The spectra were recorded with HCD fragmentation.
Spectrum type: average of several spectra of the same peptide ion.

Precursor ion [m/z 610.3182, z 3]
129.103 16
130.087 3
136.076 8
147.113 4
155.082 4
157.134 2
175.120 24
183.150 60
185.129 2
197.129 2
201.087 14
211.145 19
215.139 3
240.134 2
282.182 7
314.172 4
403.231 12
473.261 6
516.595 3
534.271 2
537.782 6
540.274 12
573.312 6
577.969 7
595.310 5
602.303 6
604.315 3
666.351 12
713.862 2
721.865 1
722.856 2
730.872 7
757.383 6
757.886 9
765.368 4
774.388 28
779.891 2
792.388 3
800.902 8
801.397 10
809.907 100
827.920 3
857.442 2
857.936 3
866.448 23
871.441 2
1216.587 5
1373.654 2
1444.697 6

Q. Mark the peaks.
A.
157.134,internal-IA-CO
175.120,y1
183.150,a2
185.129,internal-IA
211.145,b2
282.182,b3
403.231,y3
473.261,y8²⁺
516.595,y13³⁺
537.782,y9²⁺
540.274,y14³⁺
577.969,y15³⁺
602.303,y10²⁺
604.315,parent-H2O³⁺
666.351,y11²⁺
713.862,b13²⁺
721.865,y12-H2O²⁺
730.872,y12²⁺
774.388,y13²⁺
800.902,y14-H2O²⁺
801.397,y14-NH3²⁺
809.907,y14²⁺
827.920,b15²⁺
857.442,y15-H2O²⁺
857.936,y15-NH3²⁺
866.448,y15²⁺

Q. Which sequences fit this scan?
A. PIASEKEEGTRLDLDR, 99%